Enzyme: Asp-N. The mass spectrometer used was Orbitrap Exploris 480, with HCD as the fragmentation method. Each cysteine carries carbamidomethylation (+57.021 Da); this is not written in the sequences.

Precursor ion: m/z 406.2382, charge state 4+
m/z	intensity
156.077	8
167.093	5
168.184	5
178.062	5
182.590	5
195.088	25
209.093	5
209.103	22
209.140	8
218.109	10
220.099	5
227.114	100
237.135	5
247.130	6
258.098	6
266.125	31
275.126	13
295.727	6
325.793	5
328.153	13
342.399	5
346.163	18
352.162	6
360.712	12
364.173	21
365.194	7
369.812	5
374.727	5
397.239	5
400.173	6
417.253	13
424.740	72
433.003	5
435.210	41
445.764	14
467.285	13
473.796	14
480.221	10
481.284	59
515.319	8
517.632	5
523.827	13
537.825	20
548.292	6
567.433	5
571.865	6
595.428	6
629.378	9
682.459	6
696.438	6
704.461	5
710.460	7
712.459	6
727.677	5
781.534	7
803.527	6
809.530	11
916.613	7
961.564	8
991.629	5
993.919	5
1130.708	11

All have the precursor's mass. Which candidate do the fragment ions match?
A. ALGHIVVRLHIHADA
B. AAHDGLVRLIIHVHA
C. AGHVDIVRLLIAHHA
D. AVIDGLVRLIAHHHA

Answer: C (AGHVDIVRLLIAHHA). Count of matched b and y ions: 1 for A, 2 for B, 17 for C and 4 for D.

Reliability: 99%
Ions assigned: 227.114 [y2+] | 424.740 [b8++] | 481.284 [b9++] | 435.210 [y4+] | 266.125 [b3+] | 195.088 [int(GH)] | 209.103 [y2-H2O+] | 364.173 [y3+] | 537.825 [b10++] | 346.163 [y3-H2O+] | 275.126 [int(HH)] | 480.221 [b5+] | 218.109 [y4++] | 629.378 [y11++] | 961.564 [b9+] | 515.319 [y9++] | 209.140 [int(HV-CO)] | 365.194 [b4+] | 352.162 [int(HVD)] | 571.865 [y10++] | 548.292 [y5+] | 247.130 [int(HH-CO)] | 167.093 [int(GH-CO)] | 517.632 [y14+++] | 182.590 [y3++] | 237.135 [int(HV)]